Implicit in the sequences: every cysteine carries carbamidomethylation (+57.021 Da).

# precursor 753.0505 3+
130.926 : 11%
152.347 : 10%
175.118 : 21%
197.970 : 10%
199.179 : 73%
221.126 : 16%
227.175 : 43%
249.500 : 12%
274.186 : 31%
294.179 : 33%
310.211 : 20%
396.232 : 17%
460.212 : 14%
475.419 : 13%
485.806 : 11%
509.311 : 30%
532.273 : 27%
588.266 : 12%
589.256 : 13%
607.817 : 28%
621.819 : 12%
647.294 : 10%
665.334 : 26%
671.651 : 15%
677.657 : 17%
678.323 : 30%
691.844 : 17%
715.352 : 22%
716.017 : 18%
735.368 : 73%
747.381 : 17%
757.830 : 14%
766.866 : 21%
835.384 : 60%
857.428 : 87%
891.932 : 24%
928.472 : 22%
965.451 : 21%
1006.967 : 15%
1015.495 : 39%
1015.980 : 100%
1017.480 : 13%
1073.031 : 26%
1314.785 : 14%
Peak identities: y1 (175.118), y2 (274.186), y4 (532.273), y5 (647.294), y7 (857.428), y8 (928.472), y9 (1015.495), y13++ (766.866), y14++ (835.384), y15++ (891.932), y16++ (965.451), y17++ (1015.980), y17+++ (677.657), y18+++ (715.352), b2 (227.175), b10++ (621.819), b11++ (665.334), y17-H2O++ (1006.967), b3-H2O (310.211), b12-H2O++ (691.844), a2 (199.179), p-NH3+++ (747.381)
Possible identities: {"ILTFIHEHNHSAPIDEEVR": "99%"}
Formula: C100H153N29O31; Calculated mass: 2256.1287 Da; Share of listed intensity explained: 63%; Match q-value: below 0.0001; Source protein: FLYWCH transcription factor 1 (flh-1, Q9XWR1); Protein positions: 183-201; Taxon: Caenorhabditis elegans; Measured neutral mass: 2256.130 Da; Order not fixed by the main ion series: E7-H10, P13-I14

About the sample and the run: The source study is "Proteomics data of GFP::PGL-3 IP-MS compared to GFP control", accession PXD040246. Taxon: Caenorhabditis elegans. Experimental condition: material: embryos; treatment: heat stress (26 °C); extract: GFP-Trap immunoprecipitation. Cleaved with trypsin. Instrument and fragmentation method: Orbitrap Exploris 480, HCD.